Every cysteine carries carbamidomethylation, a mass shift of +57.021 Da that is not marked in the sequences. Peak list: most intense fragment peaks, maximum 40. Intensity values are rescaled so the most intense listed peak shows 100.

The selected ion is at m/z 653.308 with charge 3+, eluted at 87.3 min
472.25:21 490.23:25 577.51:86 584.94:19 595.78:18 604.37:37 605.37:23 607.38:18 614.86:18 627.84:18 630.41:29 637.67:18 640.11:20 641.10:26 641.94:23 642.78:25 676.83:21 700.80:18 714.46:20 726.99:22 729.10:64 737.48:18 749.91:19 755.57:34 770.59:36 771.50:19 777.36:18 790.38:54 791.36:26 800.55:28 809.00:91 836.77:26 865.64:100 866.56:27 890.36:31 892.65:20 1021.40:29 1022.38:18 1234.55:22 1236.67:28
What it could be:
#1 WVYPSEQMFWNAMLR, 99%
Elemental formula: C92H128N22O22S2; Monoisotopic mass: 1956.9015 Da; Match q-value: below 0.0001; Protein: Holocytochrome c-type synthase (Hccs, P53702); Organism: Mus musculus; Measured neutral mass: 1956.902 Da
Marked peaks: 472.25: y4-H2O; 490.23: y4; 584.94: b9^2+; 604.37: y5; 755.57: y12^2+; 770.59: b12^2+; 790.38: y6; 791.36: y6 isotope; 836.77: y13^2+; 890.36: b7; 892.65: b14^2+; 1021.40: b8; 1022.38: b8 isotope

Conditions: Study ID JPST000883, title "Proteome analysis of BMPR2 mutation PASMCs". Origin (species): Mus musculus. Experimental condition: material: pulmonary artery smooth muscle cells; treatment: hypoxia. Proteins were proteolysed with trypsin. Acquisition was done on Orbitrap Fusion ETD. Fragment tolerance: 0.5 m/z.